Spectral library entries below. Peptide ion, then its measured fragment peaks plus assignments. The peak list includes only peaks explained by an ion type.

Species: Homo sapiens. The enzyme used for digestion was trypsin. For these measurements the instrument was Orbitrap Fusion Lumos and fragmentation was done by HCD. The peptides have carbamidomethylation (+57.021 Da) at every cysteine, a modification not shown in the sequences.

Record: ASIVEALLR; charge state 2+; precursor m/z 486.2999
131.0820	63	a2
159.0771	79	b2
173.1292	105	internal SI-CO
175.1197	142	y1
185.1657	150	internal IV-CO
201.1244	72	internal SI
213.1608	56	internal IV
229.1199	39	internal VE
254.1512	325	b3-H2O
271.1776	50	y2-NH3
272.1622	69	b3
288.2048	51	y2
300.1566	41	internal VEA
401.2893	72	y3
413.2426	31	internal IVEA
472.3268	332	y4
583.3589	48	y5-H2O
601.3698	867	y5
700.4385	999	y6
813.5224	195	y7
900.5540	52	y8
Reliability: 0.99

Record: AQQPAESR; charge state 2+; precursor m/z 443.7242
101.0713	130	imm(Q)
158.0929	66	y1-NH3
175.1195	179	y1
183.0771	246	b2-NH3
200.1037	370	b2
257.1279	40	internal QQ
262.1522	270	y2
280.1468	48	y5^2
297.1569	42	internal QPA
311.1361	62	b3-NH3
328.1628	45	b3
335.1711	153	y6-H2O^2
391.1935	58	y3
399.2002	37	y7-H2O^2
408.1905	62	b4-NH3
425.2157	133	b4
462.2324	96	y4
542.2599	57	y5-NH3
559.2856	999	y5
669.3334	130	y6-H2O
670.3223	178	y6-NH3
687.3443	331	y6
798.3740	77	y7-NH3
Reliability: 0.99